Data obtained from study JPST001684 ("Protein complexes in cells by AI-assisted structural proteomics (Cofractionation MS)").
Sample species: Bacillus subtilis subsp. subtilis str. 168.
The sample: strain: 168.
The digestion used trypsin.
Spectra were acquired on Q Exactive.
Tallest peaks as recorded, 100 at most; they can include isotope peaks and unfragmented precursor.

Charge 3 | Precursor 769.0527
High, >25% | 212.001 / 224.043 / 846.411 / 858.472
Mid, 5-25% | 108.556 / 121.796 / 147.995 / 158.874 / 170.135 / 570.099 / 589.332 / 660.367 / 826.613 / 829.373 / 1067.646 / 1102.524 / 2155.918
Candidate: ALM[Oxidation]TNAEVIIMDEPTAALTER, good, 85%
Chemical formula: C97H165N25O35S2
Calculated mass: 2304.1341 Da
Mass error: +0.9 ppm
Share of listed intensity explained: 45%
Bond coverage: 5 of 20
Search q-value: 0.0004
Species: Bacillus subtilis
Fragment matches:
mz,ion
858.472,y8
846.411,b8
589.332,y5
1102.524,y10
660.367,y6
829.373,b8-NH3